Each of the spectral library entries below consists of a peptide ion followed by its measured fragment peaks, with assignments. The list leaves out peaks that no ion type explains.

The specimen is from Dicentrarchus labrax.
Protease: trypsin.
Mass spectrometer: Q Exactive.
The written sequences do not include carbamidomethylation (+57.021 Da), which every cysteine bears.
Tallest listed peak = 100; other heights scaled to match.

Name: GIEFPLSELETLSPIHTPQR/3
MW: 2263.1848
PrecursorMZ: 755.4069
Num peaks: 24
171.113 100 b2
175.119 17 y1
183.149 40 internal PL-CO
211.144 19 internal PL
217.082 15 internal SE
243.134 15 internal IE
272.160 14 a3
300.155 58 b3
330.166 15 internal LSE
400.230 55 y3
427.219 24 internal PLSE
501.278 41 y4
540.301 15 internal PLSEL
638.337 33 y5
848.471 88 y7
909.488 26 y16^2+
909.992 34 y16^2+ isotope
935.505 66 y8
983.025 14 y17^2+
1048.588 25 y9
1149.636 41 y10
1278.677 44 y11
1391.766 19 y12
1607.832 20 y14
Match confidence: strong